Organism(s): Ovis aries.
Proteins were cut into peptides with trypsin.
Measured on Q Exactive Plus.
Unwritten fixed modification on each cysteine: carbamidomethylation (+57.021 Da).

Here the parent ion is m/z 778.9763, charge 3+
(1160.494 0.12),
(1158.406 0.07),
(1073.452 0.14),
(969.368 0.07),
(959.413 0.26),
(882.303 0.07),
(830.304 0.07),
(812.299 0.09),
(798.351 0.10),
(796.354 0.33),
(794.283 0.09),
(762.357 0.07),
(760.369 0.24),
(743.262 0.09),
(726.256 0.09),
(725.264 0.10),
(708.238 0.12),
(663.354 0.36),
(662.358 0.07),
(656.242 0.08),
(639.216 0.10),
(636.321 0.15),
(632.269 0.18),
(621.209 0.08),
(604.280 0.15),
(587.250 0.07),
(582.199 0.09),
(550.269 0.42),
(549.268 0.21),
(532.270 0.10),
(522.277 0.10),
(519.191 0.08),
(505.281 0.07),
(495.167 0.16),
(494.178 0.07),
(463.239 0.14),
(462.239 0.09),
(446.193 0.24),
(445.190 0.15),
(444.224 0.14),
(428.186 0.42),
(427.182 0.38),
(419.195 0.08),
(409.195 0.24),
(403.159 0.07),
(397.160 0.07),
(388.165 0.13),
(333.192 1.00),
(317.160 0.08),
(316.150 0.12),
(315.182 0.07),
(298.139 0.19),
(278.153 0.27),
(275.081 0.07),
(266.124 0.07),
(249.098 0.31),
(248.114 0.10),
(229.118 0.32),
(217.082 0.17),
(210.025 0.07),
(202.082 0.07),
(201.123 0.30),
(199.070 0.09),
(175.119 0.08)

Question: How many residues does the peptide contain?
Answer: Number of residues: 21.

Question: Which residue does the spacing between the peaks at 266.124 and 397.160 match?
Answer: The residue mass of methionine (M) is 131.040, which matches the gap of 131.036.

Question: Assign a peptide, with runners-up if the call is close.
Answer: QHMDSGSSSSGNSNYCNLMMK
Conf.: 0.99

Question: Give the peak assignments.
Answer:
b2-18: 248.11
b2-17: 249.10
b2: 266.12
y2: 278.15
int. CNL: 388.17
b3: 397.16
y3: 409.20
b4-18: 494.18
b4-17: 495.17
y4: 522.28
b5-17: 582.20
y5: 636.32
b6-17: 639.22
b6: 656.24
b7-18: 725.26
b7-17: 726.26
y6: 796.35
b8-18: 812.30
b8: 830.30
y7: 959.41
y8: 1073.45
b12-17: 1158.41
y9: 1160.49